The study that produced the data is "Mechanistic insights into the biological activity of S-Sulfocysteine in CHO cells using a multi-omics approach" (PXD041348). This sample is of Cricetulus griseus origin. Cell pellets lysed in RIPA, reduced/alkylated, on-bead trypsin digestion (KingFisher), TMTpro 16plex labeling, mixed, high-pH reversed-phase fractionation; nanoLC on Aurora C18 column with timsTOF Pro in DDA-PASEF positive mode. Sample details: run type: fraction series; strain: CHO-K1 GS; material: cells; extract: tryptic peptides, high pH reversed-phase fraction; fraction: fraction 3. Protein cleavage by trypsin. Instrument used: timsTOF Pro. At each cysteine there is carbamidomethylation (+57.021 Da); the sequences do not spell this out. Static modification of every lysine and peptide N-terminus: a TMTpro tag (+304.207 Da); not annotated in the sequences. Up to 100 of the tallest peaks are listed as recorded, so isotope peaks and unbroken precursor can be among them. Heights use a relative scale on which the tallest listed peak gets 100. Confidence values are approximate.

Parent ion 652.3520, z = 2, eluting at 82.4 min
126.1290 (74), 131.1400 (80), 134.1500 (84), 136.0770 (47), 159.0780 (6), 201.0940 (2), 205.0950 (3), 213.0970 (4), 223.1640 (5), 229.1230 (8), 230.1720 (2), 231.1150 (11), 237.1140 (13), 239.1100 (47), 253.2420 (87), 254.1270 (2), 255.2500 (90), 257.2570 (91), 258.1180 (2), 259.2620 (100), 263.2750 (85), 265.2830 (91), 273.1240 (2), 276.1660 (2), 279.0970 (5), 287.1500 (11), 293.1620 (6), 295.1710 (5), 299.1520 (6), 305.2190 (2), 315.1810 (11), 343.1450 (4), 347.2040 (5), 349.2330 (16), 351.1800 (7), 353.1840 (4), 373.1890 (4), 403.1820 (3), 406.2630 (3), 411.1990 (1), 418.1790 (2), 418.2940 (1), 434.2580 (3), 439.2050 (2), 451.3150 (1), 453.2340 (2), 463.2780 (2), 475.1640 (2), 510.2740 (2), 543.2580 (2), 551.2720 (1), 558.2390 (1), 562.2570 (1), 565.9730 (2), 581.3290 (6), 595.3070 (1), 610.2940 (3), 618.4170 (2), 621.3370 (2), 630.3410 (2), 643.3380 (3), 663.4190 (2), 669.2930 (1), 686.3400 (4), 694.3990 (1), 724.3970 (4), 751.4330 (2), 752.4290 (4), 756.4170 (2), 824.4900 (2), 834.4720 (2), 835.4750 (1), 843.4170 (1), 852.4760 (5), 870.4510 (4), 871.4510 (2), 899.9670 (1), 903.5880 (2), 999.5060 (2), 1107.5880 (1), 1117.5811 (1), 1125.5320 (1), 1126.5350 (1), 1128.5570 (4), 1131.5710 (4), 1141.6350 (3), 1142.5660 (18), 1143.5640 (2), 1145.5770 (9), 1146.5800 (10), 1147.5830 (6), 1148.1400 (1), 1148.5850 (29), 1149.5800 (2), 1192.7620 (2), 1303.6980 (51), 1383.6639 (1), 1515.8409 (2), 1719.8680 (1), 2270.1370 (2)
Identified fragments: 610.2940 y5+, 870.4510 y7+ +FL, 434.2580 b1+ +E, 581.3290 b2+ +F, 694.3990 b3+ +L, 751.4330 b4+ +G, 852.4760 b5+ +T, 353.1840 y6-H2O++, 834.4720 b5-H2O+, 406.2630 a1+, 824.4900 a5+, 643.3380 p-H2O++, 1303.6980 p+, 136.0770 imm(Y), 126.1290 reporter ion, 131.1400 reporter ion, 134.1500 reporter ion, 835.4750 b5-H2O+ isotope, 871.4510 y7+ isotope
Possible identities:
1) EFLGTYNR (confidence 0.90)
Modified residues: only the fixed ones
Chemical formula: C53[13C]7H91N13[15N]2O17
Theoretical neutral mass: 1302.6893 Da
Error: +0.1 ppm
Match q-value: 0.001
Protein: Mitochondrial import inner membrane translocase subunit (Timm9, G3IMX4)
Residues: 16-23
Taxon: Cricetulus griseus
Measured neutral mass: 1302.689 Da